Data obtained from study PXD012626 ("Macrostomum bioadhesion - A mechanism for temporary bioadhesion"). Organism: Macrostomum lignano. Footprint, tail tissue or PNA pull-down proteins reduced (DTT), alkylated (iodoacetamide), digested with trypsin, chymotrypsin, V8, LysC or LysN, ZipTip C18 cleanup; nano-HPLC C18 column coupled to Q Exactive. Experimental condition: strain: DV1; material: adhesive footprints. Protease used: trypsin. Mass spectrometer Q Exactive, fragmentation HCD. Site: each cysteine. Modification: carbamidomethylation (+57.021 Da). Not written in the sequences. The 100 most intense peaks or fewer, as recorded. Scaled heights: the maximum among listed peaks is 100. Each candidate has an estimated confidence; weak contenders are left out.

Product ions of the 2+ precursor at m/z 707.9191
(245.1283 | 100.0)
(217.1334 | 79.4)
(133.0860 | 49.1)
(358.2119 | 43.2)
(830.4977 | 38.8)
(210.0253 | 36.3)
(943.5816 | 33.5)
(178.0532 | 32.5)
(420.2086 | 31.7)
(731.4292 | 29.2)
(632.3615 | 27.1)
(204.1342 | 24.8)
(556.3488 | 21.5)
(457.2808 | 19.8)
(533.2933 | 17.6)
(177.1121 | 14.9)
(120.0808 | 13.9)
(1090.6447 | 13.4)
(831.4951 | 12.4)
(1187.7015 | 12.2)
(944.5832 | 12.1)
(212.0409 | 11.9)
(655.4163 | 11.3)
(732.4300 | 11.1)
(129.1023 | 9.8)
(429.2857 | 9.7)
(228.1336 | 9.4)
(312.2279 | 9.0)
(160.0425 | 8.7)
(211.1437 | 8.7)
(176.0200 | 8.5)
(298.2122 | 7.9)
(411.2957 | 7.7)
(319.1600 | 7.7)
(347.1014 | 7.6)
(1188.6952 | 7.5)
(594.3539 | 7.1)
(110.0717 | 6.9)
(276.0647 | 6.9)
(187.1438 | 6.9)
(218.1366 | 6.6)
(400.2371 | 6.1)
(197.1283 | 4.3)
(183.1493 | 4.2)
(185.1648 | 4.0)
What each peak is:
immonium F 120.0808
y1-18 129.1023
y2 204.1342
b3 228.1336
int. VVV 298.2122
int. IVV 312.2279
y3 319.1600
int. PFI 358.2119
int. IVVV 411.2957
y4 420.2086
int. VPFI 457.2808
y5 533.2933
int. PFIVV 556.3488
y11^2 594.3539
y6 632.3615
int. PFIVVV 655.4163
y7 731.4292
y7 iso1 732.4300
y8 830.4977
y8 iso1 831.4951
y9 943.5816
y9 iso1 944.5832
y10 1090.6447
y11 1187.7015
y11 iso1 1188.6952
Likeliest peptide: AGVPFIVVVITDGK (99%)
Formula: C67H111N15O18
Calculated mass: 1413.8232 Da
Matched intensity: 52%
Bonds covered: 10 of 13
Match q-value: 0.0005
Order not fixed by the main ion series: A1-V3, G13-K14